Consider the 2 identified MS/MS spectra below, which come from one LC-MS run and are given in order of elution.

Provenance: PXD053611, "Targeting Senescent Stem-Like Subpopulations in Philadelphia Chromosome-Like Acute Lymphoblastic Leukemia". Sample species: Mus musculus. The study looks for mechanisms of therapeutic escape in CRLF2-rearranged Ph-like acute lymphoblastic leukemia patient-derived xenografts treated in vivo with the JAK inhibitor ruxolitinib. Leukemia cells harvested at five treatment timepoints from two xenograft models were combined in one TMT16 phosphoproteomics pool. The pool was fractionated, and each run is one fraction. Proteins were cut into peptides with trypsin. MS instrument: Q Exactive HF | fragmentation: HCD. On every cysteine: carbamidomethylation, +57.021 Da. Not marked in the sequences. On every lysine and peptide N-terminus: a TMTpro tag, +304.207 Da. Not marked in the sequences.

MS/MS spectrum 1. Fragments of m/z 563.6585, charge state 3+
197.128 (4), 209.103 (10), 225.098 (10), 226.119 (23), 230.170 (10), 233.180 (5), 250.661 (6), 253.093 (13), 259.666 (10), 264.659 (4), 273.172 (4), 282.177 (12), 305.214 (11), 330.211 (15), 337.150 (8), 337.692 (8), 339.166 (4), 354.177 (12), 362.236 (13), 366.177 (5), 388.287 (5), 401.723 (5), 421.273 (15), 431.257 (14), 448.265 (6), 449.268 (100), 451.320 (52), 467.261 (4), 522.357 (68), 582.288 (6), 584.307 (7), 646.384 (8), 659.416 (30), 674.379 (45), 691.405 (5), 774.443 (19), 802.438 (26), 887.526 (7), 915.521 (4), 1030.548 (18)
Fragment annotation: 451.32 -> y1 +K; 522.36 -> y2 +A; 659.42 -> y3 +H; 330.21 -> y3 2+; 774.44 -> y4 +D; 887.53 -> y5 +I; 362.24 -> b1 +G; 449.27 -> b2 +S; 674.38 -> b4 +PQ; 802.44 -> b5 +Q; 915.52 -> b6 +I; 1030.55 -> b7 +D; 584.31 -> b8 2+ +H; 431.26 -> b2-H2O; 421.27 -> a2; 646.38 -> a4; 209.10 -> int. HA; 225.10 -> int. DH-CO; 226.12 -> int. PQ; 253.09 -> int. DH; 354.18 -> int. PQQ; 366.18 -> int. IDH; 467.26 -> int. PQQI; 582.29 -> int. PQQID; 305.21 -> whole tag
Possible sequences: {"GSPQQIDHAK": "99%"}
Modified residues: only the fixed ones | Calculated mass: 1687.9503 Da | Bond coverage: 8 of 9 | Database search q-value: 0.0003 | Protein match: Far upstream element-binding protein 2 (Khsrp, Q3U0V1) | Residues the ladder does not order: P3-Q4

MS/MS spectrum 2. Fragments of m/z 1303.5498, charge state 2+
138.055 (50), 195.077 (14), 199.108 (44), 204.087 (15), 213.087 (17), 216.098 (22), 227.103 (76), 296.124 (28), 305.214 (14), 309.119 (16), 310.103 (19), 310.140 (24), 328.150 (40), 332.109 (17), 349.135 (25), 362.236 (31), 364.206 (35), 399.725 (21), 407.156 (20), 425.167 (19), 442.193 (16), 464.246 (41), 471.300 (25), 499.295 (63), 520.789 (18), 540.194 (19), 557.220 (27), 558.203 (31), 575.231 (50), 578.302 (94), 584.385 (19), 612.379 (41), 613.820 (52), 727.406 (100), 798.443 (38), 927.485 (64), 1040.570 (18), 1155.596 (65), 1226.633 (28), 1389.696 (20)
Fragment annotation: 349.14 -> y3 +TND; 575.23 -> y5 +PE; 362.24 -> b1 +G; 499.30 -> b2 +H; 612.38 -> b3 +L; 727.41 -> b4 +D; 798.44 -> b5 +A; 927.49 -> b6 +E; 1040.57 -> b7 +L; 1155.60 -> b8 +D; 1226.63 -> b9 +A; 1389.70 -> b10 +Y; 332.11 -> y3-NH3; 557.22 -> y5-H2O; 558.20 -> y5-NH3; 471.30 -> a2; 584.39 -> a3; 199.11 -> int. PE-CO; 213.09 -> int. DP; 216.10 -> int. TN; 227.10 -> int. PE; 310.14 -> int. PET-H2O; 328.15 -> int. PET; 442.19 -> int. PETN; 305.21 -> whole tag
Possible sequences: {"GHLDAELDAYM(ox)AQT(ph)DPETND": "99%"}
Modified residues: oxidation on M11 and phosphorylation on T14 | Calculated mass: 2605.0852 Da | Bond coverage: 12 of 19 | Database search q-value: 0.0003 | Protein match: Chromatin target of PRMT1 protein (Chtop, Q9CY57) | Residues the ladder does not order: M11-D15, P16-E17, T18-D20